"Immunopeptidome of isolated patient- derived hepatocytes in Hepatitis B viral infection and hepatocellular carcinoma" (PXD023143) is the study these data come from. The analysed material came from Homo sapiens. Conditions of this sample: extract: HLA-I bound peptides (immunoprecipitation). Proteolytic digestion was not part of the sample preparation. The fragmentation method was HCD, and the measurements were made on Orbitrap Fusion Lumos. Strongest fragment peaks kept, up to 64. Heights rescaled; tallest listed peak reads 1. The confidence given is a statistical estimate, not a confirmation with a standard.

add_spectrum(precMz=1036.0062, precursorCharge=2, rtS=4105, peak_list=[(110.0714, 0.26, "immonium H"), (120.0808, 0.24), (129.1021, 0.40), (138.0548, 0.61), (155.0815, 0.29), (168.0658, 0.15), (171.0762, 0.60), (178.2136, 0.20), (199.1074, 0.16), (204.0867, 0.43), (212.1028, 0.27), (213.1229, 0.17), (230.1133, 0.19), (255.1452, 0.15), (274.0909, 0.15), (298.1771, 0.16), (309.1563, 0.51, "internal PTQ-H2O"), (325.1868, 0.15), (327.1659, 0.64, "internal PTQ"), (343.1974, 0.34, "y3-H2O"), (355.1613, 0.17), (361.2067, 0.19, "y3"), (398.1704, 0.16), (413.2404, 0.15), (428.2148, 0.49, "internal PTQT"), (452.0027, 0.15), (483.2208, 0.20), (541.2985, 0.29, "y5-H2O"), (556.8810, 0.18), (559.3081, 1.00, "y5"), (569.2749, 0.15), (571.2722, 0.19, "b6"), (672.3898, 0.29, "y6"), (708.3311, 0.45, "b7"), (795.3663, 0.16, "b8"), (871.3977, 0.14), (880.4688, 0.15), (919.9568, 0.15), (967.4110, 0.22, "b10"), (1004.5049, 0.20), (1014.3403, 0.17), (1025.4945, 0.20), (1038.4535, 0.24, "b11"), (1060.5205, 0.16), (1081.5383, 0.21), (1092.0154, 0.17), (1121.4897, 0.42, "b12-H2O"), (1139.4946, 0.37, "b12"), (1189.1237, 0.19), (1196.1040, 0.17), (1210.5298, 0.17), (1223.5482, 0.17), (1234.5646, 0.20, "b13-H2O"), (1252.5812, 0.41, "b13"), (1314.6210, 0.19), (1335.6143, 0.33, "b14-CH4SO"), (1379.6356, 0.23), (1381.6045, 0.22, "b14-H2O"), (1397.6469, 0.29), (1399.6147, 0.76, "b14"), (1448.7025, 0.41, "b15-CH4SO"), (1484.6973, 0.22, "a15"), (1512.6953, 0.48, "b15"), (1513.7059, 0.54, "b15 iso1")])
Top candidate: VEDAGVHSGDATLM[Oxidation]LPTQTI (99%)
PTMs: oxidation on M14 | Theoretical neutral mass: 2069.9939 Da | Mass error: +1.9 ppm | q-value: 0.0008 | Taxon: Homo sapiens | Neutral mass: 2069.998 Da